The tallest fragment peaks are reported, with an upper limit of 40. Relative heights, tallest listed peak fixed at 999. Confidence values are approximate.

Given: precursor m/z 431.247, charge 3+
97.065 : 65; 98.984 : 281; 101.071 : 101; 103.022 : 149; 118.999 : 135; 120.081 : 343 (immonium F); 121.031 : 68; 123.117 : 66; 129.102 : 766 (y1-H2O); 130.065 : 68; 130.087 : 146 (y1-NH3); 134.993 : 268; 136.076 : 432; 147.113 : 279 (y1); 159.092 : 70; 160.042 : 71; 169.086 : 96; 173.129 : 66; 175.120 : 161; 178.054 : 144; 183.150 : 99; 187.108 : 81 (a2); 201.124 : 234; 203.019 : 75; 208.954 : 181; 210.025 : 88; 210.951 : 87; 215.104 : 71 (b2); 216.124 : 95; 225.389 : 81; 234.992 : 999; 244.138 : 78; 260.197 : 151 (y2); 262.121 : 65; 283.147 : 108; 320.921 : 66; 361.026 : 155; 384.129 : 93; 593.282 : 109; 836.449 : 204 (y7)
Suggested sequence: VDLKNFDTVLK, strong, 90%
Formula: C59H98N14O18; Matched intensity: 30%; Species: Saccharomyces cerevisiae; Precursor neutral mass: 1290.719 Da; Residues whose order the peaks leave open: V1-D2, L3-K4, N5-V9

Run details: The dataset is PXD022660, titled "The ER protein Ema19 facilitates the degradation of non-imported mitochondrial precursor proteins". Species in the dataset: Chlamydomonas reinhardtii and Saccharomyces cerevisiae. Digestion was done with trypsin. MS used: Q Exactive HF. Note that fragments of known charge are reported as if singly charged.